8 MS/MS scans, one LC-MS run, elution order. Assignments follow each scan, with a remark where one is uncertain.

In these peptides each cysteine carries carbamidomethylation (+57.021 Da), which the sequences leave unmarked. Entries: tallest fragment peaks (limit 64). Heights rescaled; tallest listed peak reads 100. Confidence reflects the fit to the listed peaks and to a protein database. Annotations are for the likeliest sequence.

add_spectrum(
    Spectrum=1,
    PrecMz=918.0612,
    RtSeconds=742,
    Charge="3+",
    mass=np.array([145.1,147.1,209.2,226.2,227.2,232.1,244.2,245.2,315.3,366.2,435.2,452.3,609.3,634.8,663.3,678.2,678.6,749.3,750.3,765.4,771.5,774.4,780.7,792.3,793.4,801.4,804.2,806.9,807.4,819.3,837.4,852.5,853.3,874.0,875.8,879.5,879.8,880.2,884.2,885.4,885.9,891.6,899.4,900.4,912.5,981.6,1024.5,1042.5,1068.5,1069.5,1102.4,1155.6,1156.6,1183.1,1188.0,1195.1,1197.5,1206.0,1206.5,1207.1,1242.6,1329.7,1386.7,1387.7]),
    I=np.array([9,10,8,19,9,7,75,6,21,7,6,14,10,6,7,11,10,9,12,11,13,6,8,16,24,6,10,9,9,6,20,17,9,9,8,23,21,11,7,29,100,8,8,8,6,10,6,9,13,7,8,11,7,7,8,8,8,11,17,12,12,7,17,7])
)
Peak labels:
- y2, 244.2
- p-H3PO4+++, 885.4
- y3, 315.3
- y2-H2O, 226.2
- y14, 1386.7
- y8, 852.5
- y4, 452.3
- y10, 1068.5
- y12, 1242.6
- b16-H3PO4++, 750.3
- y6, 678.2
- y7, 765.4
- b25-H3PO4++, 1206.0
- y11, 1155.6
- y9, 981.6
- y1, 147.1
- b2, 145.1
- y15-H2O++, 749.3
- y8 isotope, 853.3
- y16++, 806.9
- b11-H3PO4, 1042.5
- b23-H3PO4++, 1102.4
- y10 isotope, 1069.5
- y13, 1329.7
- b3, 232.1
- y14 isotope, 1387.7
- y11 isotope, 1156.6
- b13-H3PO4++, 634.8
- b8-H2O, 801.4
- b8, 819.3
Shortlist:
- SGSSSKERGPS[+79.9663]PEGSSSSESSPEHAPK | 50%
- SGSS[+79.9663]SKERGPSPEGSSSSESSPEHAPK | 20%
- SGSSS[+79.9663]KERGPSPEGSSSSESSPEHAPK | 20%
The fragments leave the site open.
Taxon: Mus musculus

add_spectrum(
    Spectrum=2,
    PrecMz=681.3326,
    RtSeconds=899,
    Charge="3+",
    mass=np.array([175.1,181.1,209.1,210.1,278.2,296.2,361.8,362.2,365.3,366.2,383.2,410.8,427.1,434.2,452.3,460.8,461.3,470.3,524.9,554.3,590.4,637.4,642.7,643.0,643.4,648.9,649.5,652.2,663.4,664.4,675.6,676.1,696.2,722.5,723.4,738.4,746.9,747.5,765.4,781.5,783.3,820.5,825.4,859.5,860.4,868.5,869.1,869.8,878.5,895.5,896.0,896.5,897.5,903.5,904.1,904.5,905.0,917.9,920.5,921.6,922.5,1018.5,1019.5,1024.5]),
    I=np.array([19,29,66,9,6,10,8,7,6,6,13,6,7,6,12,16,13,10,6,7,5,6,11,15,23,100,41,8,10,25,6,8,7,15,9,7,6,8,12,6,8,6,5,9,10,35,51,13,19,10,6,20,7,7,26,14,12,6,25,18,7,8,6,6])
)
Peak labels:
- p-H3PO4+++, 648.9
- b2, 209.1
- y17-H3PO4++, 868.5
- a2, 181.1
- y18-H3PO4++, 904.1
- y9-H3PO4, 920.5
- b9, 896.5
- y1, 175.1
- y9-H3PO4++, 460.8
- y7-H3PO4, 722.5
- b4, 383.2
- b8-H2O, 765.4
- b3, 296.2
- b5, 470.3
- y9, 1018.5
- y7-H3PO4++, 361.8
- b8, 783.3
- y8-H2O, 903.5
- y5-H3PO4, 554.3
- b9 isotope, 897.5
- b7, 696.2
- y7, 820.5
- y15-H3PO4++, 781.5
- b10, 1024.5
- y7++, 410.8
- y9 isotope, 1019.5
- b4-H2O, 365.3
- y10-H3PO4++, 524.9
Shortlist:
- HASSSPESLKPTPAPGS[+79.9663]RR | 75%
- HASSSPESLKPT[+79.9663]PAPGSRR | 5%
The fragments leave the site open.

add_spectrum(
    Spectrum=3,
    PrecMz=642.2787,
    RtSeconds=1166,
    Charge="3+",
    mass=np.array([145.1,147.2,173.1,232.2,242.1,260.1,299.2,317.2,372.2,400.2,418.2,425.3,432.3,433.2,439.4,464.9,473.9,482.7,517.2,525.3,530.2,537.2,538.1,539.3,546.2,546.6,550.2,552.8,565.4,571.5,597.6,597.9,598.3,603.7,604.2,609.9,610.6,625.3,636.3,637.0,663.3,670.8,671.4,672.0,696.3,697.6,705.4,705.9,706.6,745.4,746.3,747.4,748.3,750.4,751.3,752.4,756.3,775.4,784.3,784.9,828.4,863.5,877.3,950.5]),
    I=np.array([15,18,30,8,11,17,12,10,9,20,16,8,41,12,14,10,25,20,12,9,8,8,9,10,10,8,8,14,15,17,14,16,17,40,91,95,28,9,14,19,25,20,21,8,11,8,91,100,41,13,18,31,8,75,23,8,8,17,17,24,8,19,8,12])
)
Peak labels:
- y13++, 705.9
- p-H3PO4+++, 609.9
- y18+++, 604.2
- y8, 750.4
- y4, 432.3
- b15++, 747.4
- b2, 173.1
- y7, 663.3
- y8 isotope, 751.3
- b10-H3PO4++, 482.7
- b5-H2O, 400.2
- y9, 863.5
- y1, 147.2
- b17-H3PO4++, 775.4
- b3, 260.1
- b5, 418.2
- a2, 145.1
- p-H2O+++, 636.3
- b9-H3PO4++, 439.4
- y10, 950.5
- y4 isotope, 433.2
- b4-H2O, 299.2
- b3-H2O, 242.1
- b11-H3PO4++, 539.3
- b4, 317.2
- a3, 232.2
- b9-H3PO4, 877.3
- y13-NH3++, 697.6
Shortlist:
- DGSGTPS[+79.9663]RHSLSGSSPGMK | 70%
- DGSGTPSRHS[+79.9663]LSGSSPGMK | 25%
The fragments leave the site open.
Taxon: Mus musculus

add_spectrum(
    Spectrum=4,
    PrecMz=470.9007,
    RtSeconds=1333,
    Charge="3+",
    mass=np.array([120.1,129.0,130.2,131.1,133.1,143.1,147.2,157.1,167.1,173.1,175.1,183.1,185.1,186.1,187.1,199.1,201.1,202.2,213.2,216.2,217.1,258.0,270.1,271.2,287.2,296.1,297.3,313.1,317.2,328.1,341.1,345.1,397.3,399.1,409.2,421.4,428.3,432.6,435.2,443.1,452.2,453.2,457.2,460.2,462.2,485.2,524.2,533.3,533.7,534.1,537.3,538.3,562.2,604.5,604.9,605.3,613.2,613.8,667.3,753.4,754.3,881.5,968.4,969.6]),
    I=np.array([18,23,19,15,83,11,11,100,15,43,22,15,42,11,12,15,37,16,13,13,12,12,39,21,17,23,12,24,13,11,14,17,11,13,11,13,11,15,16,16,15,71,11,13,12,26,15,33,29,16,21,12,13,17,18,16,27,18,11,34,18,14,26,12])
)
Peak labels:
- a2 or y1-H2O, 157.1
- b3++, 173.1
- b2, 185.1
- y6, 753.4
- y9++, 533.3
- y10++, 613.2
- y8, 968.4
- y1, 175.1
- y4, 537.3
- imm. F, 120.1
- y6 isotope, 754.3
- b3, 345.1
- b2-H2O, 167.1
- y7, 881.5
- y8 isotope, 969.6
- b8-H2O++, 428.3
Shortlist:
- ALCPSQSEFSKR via the M+1 peak | 99%
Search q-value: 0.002; Taxon: Mus musculus; Order not fixed by the main ion series: A1-L2, S7-E8, F9-K11

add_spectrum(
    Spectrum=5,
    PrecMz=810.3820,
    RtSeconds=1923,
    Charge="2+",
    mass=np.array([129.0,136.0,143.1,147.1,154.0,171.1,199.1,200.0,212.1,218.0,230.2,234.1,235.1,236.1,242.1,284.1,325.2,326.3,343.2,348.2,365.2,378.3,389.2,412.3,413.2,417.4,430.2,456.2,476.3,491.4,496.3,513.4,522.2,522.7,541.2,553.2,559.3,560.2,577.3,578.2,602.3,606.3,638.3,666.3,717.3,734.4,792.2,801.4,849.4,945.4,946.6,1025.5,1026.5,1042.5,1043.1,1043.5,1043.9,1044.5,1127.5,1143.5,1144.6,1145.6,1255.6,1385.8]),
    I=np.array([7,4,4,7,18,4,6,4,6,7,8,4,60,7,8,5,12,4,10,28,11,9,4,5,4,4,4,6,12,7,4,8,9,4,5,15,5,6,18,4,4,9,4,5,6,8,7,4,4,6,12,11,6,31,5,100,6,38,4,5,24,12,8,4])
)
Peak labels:
- y10, 1043.5
- b2, 235.1
- b3, 348.2
- y11, 1144.6
- b5, 577.3
- y9, 946.6
- b4, 476.3
- y11 isotope, 1145.6
- y10-H2O, 1025.5
- y6, 606.3
- y10++, 522.2
- y4, 378.3
- y12-NH3, 1255.6
- y7, 734.4
- y5, 491.4
- y1-H2O, 129.0
- y1, 147.1
- b5-NH3, 560.2
- y7-NH3, 717.3
- b5-H2O, 559.3
- y13, 1385.8
- y8, 849.4
- y11-NH3, 1127.5
- p-H2O++, 801.4
- y2, 234.1
- b5 isotope, 578.2
Shortlist:
- SM[+15.9949]LQTPPDQN[+0.9840]LSGSK | 98%
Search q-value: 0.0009; Taxon: Mus musculus; Order not fixed by the main ion series: S1-M2, S12-G13

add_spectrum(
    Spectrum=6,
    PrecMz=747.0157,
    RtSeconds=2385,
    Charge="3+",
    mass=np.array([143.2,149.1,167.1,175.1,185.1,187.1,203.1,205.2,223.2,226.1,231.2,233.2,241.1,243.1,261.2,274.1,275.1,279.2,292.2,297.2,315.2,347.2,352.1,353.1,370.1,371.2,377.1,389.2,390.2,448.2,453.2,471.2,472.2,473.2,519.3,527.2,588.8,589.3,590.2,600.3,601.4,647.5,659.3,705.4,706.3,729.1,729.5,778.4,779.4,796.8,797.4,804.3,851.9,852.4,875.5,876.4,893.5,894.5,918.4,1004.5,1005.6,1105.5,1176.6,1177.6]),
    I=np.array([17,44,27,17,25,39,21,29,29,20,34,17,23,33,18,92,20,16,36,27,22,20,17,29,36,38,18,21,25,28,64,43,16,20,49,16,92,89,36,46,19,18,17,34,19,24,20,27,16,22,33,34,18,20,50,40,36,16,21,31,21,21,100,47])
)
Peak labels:
- y10, 1176.6
- y10++, 588.8
- y4 or b5, 519.3
- y10 isotope, 1177.6
- y7, 893.5
- b3, 292.2
- y6, 778.4
- y3, 390.2
- y14++ or b15++, 796.8
- y16++, 918.4
- y1, 175.1
- y6 isotope, 779.4
- y7 isotope, 894.5
Shortlist:
- GSFLNQTEADPSVDMKEQSR | 90%
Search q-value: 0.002; Taxon: Mus musculus; Order not fixed by the main ion series: G1-F3, N5-D10, P11-V13, M15-E17, Q18-S19

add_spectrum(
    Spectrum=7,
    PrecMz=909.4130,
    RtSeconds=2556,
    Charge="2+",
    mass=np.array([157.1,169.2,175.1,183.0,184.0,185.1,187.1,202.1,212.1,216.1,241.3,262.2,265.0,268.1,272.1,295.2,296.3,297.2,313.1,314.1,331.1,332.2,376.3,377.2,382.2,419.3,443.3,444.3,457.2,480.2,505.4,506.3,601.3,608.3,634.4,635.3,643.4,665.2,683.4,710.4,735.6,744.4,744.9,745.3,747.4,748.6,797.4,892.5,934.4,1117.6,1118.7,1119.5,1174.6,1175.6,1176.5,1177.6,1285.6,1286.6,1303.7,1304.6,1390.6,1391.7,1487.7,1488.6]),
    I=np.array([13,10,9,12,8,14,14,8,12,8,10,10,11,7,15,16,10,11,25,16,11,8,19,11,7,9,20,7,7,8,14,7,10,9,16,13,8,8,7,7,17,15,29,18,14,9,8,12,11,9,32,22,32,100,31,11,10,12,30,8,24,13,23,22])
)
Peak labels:
- y10, 1175.6
- y9, 1118.7
- y10 isotope, 1176.5
- y11, 1303.7
- b3-H2O, 313.1
- y12, 1390.6
- y13, 1487.7
- y9 isotope, 1119.5
- y13 isotope, 1488.6
- y13-H2O++, 735.6
- y13++, 744.4
- y5, 635.3
- y1-H2O, 157.1
- y12 isotope, 1391.7
- y11-NH3, 1286.6
- y7, 934.4
- b3, 331.1
- y3, 377.2
- y2, 262.2
- y11-H2O, 1285.6
- y1, 175.1
- b8, 797.4
- b6 or y11-H2O++, 643.4
- y11 isotope, 1304.6
- y4, 506.3
- b7-NH3, 683.4
Shortlist:
- ESNPSQGPSWLEEN[+0.9840]SR | 85%
Taxon: Mus musculus; Order not fixed by the main ion series: E1-N3, W10-L11

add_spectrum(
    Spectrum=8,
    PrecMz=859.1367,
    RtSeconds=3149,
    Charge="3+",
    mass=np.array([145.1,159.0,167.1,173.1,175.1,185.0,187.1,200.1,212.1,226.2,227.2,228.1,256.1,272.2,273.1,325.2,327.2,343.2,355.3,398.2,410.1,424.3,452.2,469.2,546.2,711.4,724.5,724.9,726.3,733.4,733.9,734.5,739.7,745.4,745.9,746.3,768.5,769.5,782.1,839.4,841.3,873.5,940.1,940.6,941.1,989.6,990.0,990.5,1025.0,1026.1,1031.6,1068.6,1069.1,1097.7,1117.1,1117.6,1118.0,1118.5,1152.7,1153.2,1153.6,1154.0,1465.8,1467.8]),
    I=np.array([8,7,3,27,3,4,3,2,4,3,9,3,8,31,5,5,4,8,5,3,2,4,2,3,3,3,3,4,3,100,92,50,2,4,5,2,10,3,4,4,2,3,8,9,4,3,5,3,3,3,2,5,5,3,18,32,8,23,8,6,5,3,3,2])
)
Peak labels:
- y15++, 733.4
- b3, 272.2
- b2, 173.1
- y23++, 1117.1
- y24++, 1152.7
- y19++, 940.1
- b4, 343.2
- a2, 145.1
- y22++, 1068.6
- b4-H2O, 325.2
- y12, 1097.7
- y20++, 989.6
- y1, 175.1
- y21++, 1025.0
- y15, 1465.8
- y5-H2O, 469.2
Shortlist:
- TAVAPSAVNLADPR[+14.0157]TPAASAVNLAGAR | 35%

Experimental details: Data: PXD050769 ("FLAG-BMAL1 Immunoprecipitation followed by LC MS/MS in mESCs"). Derived from Mus musculus. Recorded for this sample: strain: embryonic stem cells; material: nuclear extract; genotype: FLAG-BMAL1 expressing; treatment: anti-FLAG immunoprecipitation; extract: anti-FLAG pull-down, on-bead tryptic digest. Digest: trypsin. Which instrument and fragmentation? LTQ Orbitrap and HCD. Expect fragment mass errors of up to 0.5 m/z.